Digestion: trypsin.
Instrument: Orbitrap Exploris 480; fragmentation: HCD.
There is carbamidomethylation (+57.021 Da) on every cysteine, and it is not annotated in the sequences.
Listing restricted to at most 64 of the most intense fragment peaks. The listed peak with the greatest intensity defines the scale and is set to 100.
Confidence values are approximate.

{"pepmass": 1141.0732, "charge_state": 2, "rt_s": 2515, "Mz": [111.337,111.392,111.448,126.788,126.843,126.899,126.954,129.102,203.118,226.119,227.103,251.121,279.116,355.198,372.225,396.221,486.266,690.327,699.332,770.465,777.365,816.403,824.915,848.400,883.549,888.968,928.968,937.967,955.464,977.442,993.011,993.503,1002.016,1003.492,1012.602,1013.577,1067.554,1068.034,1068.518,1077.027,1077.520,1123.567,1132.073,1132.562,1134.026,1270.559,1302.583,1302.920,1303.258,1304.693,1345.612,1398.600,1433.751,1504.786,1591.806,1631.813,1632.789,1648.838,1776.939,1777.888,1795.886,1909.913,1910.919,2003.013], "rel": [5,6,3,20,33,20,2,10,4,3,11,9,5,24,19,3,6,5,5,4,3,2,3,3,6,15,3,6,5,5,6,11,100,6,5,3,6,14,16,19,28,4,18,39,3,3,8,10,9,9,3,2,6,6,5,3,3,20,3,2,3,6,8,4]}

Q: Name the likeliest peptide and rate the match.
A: FMPEKGSAEYEELRKNPQK - almost certain, 99%

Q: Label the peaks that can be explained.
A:
y3: 372.225
y4: 486.266
y6: 770.465
y7: 883.549
y8: 1012.602
y10: 1304.693
y11: 1433.751
y12: 1504.786
y13: 1591.806
y14: 1648.838
y14^2+: 824.915
y15: 1776.939
y15^2+: 888.968
y17: 2003.013
y17^2+: 1002.016
y18^2+: 1067.554
b2: 279.116
b6: 690.327
b7: 777.365
b8: 848.400
b9: 977.442
b12: 1398.600
b15: 1795.886
b16: 1909.913
b16^2+: 955.464
b18^2+: 1068.034
y1-18: 129.102
y3-17: 355.198
y14-17: 1631.813
y14-17^2+: 816.403
y17-18^2+: 993.011
y17-17^2+: 993.503
b15-18: 1777.888
a2: 251.121
parent-18^2+: 1132.073
parent-17^2+: 1132.562
int. PQ: 226.119
int. PE: 227.103
b16 iso1: 1910.919

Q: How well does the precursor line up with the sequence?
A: Against the calculated m/z of 1141.0677, the error is +4.8 ppm.

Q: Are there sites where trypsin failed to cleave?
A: 3 in total, after K5, R14 and K15.

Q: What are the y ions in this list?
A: y3, y4, y6, y7, y8, y10, y11, y12, y13, y14, y15, y17 and y18.